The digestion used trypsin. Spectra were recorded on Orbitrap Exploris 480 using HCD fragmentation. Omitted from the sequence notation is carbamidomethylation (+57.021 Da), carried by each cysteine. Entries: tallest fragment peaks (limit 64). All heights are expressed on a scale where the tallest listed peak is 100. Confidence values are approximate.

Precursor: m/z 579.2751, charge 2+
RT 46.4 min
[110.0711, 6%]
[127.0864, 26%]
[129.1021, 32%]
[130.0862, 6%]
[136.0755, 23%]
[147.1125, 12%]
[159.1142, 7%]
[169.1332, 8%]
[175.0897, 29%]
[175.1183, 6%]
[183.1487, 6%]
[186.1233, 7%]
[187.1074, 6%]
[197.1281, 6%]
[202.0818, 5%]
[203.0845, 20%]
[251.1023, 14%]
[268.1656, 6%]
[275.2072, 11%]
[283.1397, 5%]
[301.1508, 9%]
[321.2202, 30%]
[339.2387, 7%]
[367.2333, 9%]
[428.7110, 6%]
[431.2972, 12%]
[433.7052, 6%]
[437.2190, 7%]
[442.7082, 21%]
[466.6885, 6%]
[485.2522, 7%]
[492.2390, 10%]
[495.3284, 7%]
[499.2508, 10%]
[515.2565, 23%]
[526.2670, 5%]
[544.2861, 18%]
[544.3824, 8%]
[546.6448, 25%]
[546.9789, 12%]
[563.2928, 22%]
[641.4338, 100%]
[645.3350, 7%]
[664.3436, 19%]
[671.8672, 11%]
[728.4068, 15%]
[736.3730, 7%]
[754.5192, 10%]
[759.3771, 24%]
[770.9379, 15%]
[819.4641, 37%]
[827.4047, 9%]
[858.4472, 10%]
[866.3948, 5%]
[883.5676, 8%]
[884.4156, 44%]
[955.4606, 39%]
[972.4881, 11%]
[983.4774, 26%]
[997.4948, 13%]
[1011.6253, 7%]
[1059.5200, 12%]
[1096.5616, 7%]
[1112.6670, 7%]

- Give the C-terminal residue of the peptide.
  Arginine, symbol R.

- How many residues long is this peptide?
  It has 10 residues.

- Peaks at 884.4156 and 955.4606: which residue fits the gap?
  Observed difference: 71.0450. Matching residue: alanine (A). Residue mass: 71.0371.

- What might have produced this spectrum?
  AMAGYTPYQR (high)

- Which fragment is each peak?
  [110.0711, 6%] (?)
[127.0864, 26%] (?)
[129.1021, 32%] (?)
[130.0862, 6%] (?)
[136.0755, 23%] (Imm-Y)
[147.1125, 12%] (?)
[159.1142, 7%] (?)
[169.1332, 8%] (?)
[175.0897, 29%] (a2)
[175.1183, 6%] (y1)
[183.1487, 6%] (?)
[186.1233, 7%] (?)
[187.1074, 6%] (?)
[197.1281, 6%] (?)
[202.0818, 5%] (?)
[203.0845, 20%] (b2)
[251.1023, 14%] (?)
[268.1656, 6%] (?)
[275.2072, 11%] (?)
[283.1397, 5%] (?)
[301.1508, 9%] (?)
[321.2202, 30%] (?)
[339.2387, 7%] (?)
[367.2333, 9%] (?)
[428.7110, 6%] (?)
[431.2972, 12%] (?)
[433.7052, 6%] (y7-H2O^2)
[437.2190, 7%] (?)
[442.7082, 21%] (?)
[466.6885, 6%] (?)
[485.2522, 7%] (?)
[492.2390, 10%] (?)
[495.3284, 7%] (?)
[499.2508, 10%] (?)
[515.2565, 23%] (?)
[526.2670, 5%] (?)
[544.2861, 18%] (?)
[544.3824, 8%] (?)
[546.6448, 25%] (?)
[546.9789, 12%] (?)
[563.2928, 22%] (y4)
[641.4338, 100%] (?)
[645.3350, 7%] (?)
[664.3436, 19%] (y5)
[671.8672, 11%] (?)
[728.4068, 15%] (?)
[736.3730, 7%] (?)
[754.5192, 10%] (?)
[759.3771, 24%] (?)
[770.9379, 15%] (?)
[819.4641, 37%] (?)
[827.4047, 9%] (y6)
[858.4472, 10%] (?)
[866.3948, 5%] (?)
[883.5676, 8%] (?)
[884.4156, 44%] (y7)
[955.4606, 39%] (y8)
[972.4881, 11%] (?)
[983.4774, 26%] (?)
[997.4948, 13%] (?)
[1011.6253, 7%] (?)
[1059.5200, 12%] (?)
[1096.5616, 7%] (?)
[1112.6670, 7%] (?)
Probably co-isolated: VPGDKQTGAEIPLGVKK/3 at m/z 579.67, with y1 147.1125, b2 197.1281, y2 275.2072, y4 431.2972, y5 544.3824, y6 641.4338, y7 754.5192, b10 983.4774, b11 1096.5616, y11 1112.6670